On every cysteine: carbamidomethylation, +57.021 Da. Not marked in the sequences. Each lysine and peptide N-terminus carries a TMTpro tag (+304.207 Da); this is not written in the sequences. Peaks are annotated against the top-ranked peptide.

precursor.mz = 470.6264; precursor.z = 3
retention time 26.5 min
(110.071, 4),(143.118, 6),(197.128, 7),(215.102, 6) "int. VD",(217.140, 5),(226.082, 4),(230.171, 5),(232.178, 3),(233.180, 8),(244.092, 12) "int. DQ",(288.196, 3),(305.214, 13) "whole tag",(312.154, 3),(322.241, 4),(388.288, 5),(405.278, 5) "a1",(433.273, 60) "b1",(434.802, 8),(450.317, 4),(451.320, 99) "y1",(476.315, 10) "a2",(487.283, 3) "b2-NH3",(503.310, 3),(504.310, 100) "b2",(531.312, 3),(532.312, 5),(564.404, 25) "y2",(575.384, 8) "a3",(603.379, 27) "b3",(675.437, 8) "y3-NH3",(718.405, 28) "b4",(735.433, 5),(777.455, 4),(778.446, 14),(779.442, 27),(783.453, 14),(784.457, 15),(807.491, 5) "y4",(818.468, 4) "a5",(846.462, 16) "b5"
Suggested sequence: QAVDQIK 0.99
Modifications: only the fixed ones
Formula: C50[13C]14H110N12[15N]4O18
Precursor mass error: +2.7 ppm
Bonds covered: 6 of 6

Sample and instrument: Sample from Homo sapiens. The sample: material: cells. The protease used was trypsin. MS/MS fragmentation: HCD.